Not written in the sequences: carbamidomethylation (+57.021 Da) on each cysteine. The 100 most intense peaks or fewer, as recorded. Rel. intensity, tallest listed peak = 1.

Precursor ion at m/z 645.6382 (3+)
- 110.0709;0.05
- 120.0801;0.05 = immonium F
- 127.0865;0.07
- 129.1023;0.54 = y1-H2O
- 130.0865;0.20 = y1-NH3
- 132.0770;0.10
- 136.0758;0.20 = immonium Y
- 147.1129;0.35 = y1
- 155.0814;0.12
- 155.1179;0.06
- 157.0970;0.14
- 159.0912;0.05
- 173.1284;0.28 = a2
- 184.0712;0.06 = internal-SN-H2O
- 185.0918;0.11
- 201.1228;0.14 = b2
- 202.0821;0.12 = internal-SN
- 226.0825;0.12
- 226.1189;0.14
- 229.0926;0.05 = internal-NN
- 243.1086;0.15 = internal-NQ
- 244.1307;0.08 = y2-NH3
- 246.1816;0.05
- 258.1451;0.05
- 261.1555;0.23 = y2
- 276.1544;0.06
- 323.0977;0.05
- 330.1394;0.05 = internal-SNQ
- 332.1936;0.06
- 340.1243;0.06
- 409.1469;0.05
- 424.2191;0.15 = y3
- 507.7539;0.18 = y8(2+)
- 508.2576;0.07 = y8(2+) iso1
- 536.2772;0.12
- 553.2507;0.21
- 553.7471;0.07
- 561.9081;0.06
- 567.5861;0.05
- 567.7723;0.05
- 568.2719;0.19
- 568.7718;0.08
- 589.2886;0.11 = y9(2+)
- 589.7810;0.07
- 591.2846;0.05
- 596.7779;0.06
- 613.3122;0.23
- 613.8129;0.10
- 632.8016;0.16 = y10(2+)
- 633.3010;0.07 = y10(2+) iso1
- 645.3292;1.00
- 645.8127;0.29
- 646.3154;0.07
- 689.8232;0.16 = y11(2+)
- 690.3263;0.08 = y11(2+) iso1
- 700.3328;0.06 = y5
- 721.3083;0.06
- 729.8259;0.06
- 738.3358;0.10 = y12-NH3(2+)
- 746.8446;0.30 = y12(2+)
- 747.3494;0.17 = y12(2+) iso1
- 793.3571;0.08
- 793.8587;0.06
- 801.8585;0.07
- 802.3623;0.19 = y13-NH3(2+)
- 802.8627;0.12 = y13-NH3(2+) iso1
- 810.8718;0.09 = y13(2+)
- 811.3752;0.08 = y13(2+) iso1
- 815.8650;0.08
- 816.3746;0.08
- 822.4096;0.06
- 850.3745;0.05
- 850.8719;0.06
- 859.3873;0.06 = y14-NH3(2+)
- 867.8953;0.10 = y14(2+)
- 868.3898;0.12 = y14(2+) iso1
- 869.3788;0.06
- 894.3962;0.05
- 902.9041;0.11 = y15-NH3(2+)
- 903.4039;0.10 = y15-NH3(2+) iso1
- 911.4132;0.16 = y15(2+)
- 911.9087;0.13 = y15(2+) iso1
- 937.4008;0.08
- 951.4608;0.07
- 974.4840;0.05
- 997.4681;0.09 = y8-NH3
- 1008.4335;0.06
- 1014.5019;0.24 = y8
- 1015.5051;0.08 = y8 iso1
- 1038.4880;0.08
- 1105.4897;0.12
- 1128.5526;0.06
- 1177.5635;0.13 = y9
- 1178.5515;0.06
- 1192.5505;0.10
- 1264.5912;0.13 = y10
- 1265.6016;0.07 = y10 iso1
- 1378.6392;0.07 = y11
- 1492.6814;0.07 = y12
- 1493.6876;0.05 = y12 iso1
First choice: LSNQNNSYGTRFEYNK
Confidence: near certain
Also possible: none
Elemental formula: C83H123N25O29 | Monoisotopic mass: 1933.8919 Da | Precursor neutral mass: 1933.893 Da

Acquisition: Sample details: run type: standard. MS/MS fragmentation: HCD. The peptides are synthetic standards.